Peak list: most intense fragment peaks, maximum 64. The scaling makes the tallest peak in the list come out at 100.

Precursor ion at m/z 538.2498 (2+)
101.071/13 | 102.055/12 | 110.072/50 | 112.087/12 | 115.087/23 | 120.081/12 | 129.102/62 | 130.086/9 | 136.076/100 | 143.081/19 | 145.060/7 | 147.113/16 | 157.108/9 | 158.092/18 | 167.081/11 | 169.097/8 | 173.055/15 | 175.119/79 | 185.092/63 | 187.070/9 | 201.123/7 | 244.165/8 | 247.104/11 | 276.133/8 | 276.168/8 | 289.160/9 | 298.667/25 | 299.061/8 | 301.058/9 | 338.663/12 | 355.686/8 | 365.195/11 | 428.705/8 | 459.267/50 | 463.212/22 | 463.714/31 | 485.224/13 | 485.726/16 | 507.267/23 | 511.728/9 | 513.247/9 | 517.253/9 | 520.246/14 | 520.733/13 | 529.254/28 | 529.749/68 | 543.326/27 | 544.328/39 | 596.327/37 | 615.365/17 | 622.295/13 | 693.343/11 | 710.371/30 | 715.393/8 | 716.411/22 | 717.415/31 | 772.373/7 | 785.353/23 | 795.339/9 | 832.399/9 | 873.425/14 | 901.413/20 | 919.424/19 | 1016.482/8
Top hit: (fo)-SSYNHGLNR, 85%
Calculated mass: 1074.4843 Da; Share of listed intensity explained: 35%; Cleavages seen: 6 of 8; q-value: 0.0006; Source protein: Myc target protein 1 (Myct1, Q8R411); Protein's organism: Mus musculus; Measured neutral mass: 1074.485 Da
Labelled peaks: 175.119: y1, 289.160: y2, 459.267: y4, 596.327: y5, 298.667: y5^2, 710.371: y6, 355.686: y6^2, 873.425: y7, 157.108: y1-H2O, 158.092: y1-NH3, 693.343: y6-NH3, 428.705: y7-NH3^2, 110.072: imm. H, 112.087: imm. R-NH3, 136.076: imm. Y

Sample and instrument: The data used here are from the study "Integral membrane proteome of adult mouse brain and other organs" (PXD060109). Sample organism: Mus musculus. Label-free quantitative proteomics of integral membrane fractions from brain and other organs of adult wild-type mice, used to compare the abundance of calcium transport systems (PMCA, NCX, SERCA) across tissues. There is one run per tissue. The sample: genotype: wild type; material: lung; extract: integral membrane fraction (carbonate-extracted); time: adult. The proteins were cleaved with trypsin.